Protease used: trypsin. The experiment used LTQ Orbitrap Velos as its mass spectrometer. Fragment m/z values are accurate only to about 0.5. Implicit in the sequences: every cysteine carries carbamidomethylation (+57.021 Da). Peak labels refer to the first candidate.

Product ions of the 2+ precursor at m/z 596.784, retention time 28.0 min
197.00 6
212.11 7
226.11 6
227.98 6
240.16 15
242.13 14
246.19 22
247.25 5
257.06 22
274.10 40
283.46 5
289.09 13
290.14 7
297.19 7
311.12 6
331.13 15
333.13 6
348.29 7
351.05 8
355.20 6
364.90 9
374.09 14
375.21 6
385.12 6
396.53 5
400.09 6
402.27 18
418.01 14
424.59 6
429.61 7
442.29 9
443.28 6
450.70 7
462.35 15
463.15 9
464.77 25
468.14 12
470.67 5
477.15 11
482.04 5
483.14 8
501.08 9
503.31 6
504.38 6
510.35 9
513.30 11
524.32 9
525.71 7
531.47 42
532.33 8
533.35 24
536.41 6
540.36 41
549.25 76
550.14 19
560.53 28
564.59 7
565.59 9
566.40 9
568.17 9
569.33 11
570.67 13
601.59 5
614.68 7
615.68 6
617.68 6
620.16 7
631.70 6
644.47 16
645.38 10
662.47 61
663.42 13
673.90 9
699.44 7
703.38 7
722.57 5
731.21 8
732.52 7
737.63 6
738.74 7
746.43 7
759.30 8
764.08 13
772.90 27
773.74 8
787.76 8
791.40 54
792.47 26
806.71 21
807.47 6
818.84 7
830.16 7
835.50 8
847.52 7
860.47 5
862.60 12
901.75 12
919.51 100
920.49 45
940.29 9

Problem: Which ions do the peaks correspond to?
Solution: 462.35 (y4) | 549.25 (y5) | 662.47 (y6) | 791.40 (y7) | 862.60 (y8) | 919.51 (y9) | 540.36 (y10^2+) | 274.10 (b2) | 331.13 (b3) | 402.27 (b4) | 731.21 (b7) | 513.30 (b5-18) | 374.09 (a4) | 246.19 (y2 or a2) | 531.47 (b5 or y10-18^2+) | 644.47 (b6 or y6-18) | 550.14 (y5 M+1) | 663.42 (y6 M+1) | 792.47 (y7 M+1) | 920.49 (y9 M+1)

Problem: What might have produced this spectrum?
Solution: LCGAELSSEAR, 0.99

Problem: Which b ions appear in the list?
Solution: b2, b3, b4 and b7.

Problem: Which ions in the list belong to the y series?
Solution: y4, y5, y6, y7, y8, y9 and y10.

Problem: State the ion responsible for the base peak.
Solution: m/z 919.51 is identified as y9, representing the last 9 residues (GAELSSEAR), charge 1+.